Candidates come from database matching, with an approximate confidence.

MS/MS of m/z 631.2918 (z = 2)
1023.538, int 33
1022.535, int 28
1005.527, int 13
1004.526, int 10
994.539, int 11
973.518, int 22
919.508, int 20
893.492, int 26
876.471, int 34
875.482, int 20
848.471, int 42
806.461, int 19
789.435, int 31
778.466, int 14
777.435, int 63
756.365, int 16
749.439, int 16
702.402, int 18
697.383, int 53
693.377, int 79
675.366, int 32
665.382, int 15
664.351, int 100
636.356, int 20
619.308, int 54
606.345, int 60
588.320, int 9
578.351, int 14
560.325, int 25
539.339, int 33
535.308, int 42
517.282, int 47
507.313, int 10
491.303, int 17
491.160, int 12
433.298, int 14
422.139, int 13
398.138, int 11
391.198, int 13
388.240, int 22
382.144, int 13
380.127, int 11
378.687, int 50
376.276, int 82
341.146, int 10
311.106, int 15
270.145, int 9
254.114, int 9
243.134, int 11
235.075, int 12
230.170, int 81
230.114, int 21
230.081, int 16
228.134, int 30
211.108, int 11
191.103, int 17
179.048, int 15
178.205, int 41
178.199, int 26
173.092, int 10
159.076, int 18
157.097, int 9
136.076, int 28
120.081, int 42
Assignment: VQYM[Oxidation]SFLEGTA 0.40
Peak labels: 619.31 -> y6-H2O | 120.08 -> immonium F | 228.13 -> b2 | 136.08 -> immonium Y | 230.11 -> y3-H2O | 191.10 -> y2 | 391.20 -> b3 | 211.11 -> b2-NH3 | 173.09 -> y2-H2O

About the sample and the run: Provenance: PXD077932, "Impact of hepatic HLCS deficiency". The sample originates from Mus musculus. Experimental condition: run type: fraction series; material: liver; genotype: Hlcs floxed; time: 24 h fasted; tmt mix: eGFP-injected control and iCre-injected Hlcs liver knockout; fraction: 8. Proteins were cut into peptides with trypsin. Which instrument and fragmentation? Orbitrap Fusion Lumos and HCD.